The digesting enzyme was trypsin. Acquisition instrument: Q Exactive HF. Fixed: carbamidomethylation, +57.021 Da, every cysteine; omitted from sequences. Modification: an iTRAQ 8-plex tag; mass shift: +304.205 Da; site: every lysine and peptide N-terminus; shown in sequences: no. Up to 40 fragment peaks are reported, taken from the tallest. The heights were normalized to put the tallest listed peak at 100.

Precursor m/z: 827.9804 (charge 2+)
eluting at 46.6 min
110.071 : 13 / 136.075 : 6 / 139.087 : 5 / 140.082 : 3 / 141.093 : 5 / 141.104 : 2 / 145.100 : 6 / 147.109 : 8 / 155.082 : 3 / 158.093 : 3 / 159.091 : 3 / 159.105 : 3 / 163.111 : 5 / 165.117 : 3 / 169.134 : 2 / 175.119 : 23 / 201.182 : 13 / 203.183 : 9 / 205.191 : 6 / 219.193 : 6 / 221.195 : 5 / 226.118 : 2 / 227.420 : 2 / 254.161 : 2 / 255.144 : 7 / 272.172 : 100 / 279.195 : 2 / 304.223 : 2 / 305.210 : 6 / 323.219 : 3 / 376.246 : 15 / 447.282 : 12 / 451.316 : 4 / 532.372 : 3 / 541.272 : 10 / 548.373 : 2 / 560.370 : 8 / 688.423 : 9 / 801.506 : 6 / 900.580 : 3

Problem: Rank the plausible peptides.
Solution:
1. AALQLVVDPGDPR (90%)

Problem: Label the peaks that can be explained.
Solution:
- 155.082: internal-PG
- 158.093: y(1)-NH3+
- 175.119: y(1)+
- 254.161: y(2)-H2O+
- 255.144: y(2)-NH3+
- 272.172: y(2)+
- 305.210: cleaved tag
- 376.246: b(1)+
- 447.282: b(2)+
- 532.372: a(3)+
- 541.272: y(5)+
- 560.370: b(3)+
- 688.423: b(4)+
- 801.506: b(5)+
- 900.580: b(6)+

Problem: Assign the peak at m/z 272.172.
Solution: m/z 272.172 = y(2)+; the last 2 residues (PR), charge 1+.

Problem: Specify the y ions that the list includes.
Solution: y1, y2 and y5.

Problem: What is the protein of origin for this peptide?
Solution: non-specific serine/threonine protein kinase (PAK4, A0A452EPN4), residues 299 to 311.

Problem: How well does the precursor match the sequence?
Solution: The expected m/z is 827.9751, making the error +6.4 ppm.